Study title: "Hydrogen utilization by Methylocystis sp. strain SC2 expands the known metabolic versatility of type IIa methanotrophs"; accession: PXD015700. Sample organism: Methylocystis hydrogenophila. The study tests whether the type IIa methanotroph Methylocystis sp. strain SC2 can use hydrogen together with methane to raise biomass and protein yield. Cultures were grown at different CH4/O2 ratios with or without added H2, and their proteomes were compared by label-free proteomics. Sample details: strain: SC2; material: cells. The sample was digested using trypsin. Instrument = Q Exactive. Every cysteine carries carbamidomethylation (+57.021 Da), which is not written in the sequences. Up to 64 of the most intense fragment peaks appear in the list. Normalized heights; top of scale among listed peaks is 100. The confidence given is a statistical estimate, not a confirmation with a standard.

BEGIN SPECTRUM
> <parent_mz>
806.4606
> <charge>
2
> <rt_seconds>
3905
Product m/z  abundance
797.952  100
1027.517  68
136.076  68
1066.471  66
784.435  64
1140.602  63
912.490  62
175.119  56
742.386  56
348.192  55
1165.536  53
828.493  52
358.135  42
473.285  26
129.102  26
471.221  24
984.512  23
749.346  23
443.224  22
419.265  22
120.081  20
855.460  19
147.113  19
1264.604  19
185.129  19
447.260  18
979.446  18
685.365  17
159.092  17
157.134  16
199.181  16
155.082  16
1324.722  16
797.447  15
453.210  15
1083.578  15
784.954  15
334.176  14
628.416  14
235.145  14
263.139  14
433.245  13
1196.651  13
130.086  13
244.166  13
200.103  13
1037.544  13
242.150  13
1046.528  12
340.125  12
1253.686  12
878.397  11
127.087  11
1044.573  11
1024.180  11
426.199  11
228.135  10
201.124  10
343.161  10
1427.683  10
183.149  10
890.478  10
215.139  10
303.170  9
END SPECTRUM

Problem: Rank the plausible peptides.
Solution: RVAQLTDAEVLQIR (confident)

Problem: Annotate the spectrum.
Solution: 175.12: y1 +R; 628.42: y5; 828.49: y7 +AE; 1044.57: y9 +TD; 784.44: b7; 855.46: b8 +A; 984.51: b9 +E; 1083.58: b10 +V; 1196.65: b11 +L; 1324.72: b12 +Q; 797.45: prec-H2O++; 797.95: prec-NH3++

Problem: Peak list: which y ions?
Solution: y1, y5, y7 and y9.